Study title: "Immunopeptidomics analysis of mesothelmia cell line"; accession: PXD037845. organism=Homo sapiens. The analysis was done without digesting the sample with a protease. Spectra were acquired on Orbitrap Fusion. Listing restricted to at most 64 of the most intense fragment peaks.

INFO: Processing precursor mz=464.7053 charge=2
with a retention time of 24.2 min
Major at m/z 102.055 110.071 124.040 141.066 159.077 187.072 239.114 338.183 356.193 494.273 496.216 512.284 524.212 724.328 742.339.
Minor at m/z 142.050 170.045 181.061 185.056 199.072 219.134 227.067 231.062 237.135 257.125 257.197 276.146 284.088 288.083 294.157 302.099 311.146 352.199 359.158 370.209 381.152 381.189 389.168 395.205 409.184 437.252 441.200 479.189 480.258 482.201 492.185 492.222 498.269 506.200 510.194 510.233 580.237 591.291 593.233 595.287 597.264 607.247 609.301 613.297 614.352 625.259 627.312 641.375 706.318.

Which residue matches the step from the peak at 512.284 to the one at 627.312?
That is a gap of 115.028, so it matches aspartate (D) (residue mass 115.027).

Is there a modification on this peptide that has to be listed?
No, nothing to report.

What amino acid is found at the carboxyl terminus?
Valine, V.

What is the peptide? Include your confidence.
#1 GEDDGVHTV	99%

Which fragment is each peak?
imm(E) 102.055, imm(H) 110.071, a2+ 159.077, b2+ 187.072, y2+ 219.134, internal DD 231.062, internal VH 237.135, internal HT 239.114, b3-H2O+ 284.088, internal DDG 288.083, internal GVH 294.157, b3+ 302.099, y3-H2O+ 338.183, y3+ 356.193, internal GVHT 395.205, internal DGVH 409.184, y4-H2O+ 437.252, y5-H2O+ 494.273, y5+ 512.284, y6-H2O+ 609.301, y6+ 627.312, y7-H2O+ 724.328, y7+ 742.339

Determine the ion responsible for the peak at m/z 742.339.
The peak at m/z 742.339 belongs to y7+, i.e. the last 7 residues (DDGVHTV), charge 1+.

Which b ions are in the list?
b2 and b3.